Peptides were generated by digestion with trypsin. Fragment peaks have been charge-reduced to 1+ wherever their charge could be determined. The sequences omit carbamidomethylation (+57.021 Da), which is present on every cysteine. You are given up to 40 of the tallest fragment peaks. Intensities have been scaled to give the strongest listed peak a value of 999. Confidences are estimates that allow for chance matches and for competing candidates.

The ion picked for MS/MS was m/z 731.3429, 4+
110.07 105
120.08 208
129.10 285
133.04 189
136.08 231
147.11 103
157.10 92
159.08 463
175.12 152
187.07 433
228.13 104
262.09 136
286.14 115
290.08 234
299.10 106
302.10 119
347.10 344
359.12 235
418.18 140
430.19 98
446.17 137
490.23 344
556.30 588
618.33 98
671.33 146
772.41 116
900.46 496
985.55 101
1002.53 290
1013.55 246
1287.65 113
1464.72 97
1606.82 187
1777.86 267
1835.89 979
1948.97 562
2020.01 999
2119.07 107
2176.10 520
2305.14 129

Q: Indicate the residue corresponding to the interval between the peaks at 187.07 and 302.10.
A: They sit 115.03 apart, and that matches aspartate (D) (residue mass 115.03).

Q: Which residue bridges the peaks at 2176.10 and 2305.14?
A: Between the peaks lies a gap of 129.04, matching glutamate (E), for which the residue mass is 129.04.

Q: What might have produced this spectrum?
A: DADGVCEGVAIGGDRYPGTTFIDHLMR
Conf.: confident

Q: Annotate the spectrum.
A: imm. H = 110.07, imm. F = 120.08, int. GV-CO = 129.10, imm. C(cam) = 133.04, imm. Y = 136.08, int. GV = 157.10, a2 = 159.08, y1 = 175.12, b2 = 187.07, int. GVA = 228.13, int. CE-CO = 262.09, int. EGV = 286.14, int. CE = 290.08, b3 = 302.10, int. CEG = 347.10, b4 = 359.12, int. GVCE = 446.17, y4 = 556.30, y5 = 671.33, y11 = 1287.65, y13 = 1606.82, y16 = 1835.89, y17 = 1948.97, y18 = 2020.01, y19 = 2119.07, y20 = 2176.10, y21 = 2305.14

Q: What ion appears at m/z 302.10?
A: m/z 302.10 is assigned as b3, that is, the first 3 residues (DAD), charge 1+.

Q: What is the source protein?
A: ATP-citrate synthase (LOC118278502, A0A9R0F5G6, Spodoptera frugiperda), residues 672 to 698; it is shared, with other genes numbering 1.

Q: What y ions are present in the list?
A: y1, y4, y5, y11, y13, y16, y17, y18, y19, y20 and y21.

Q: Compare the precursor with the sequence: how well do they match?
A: Expected m/z 731.3432; deviation -0.4 ppm.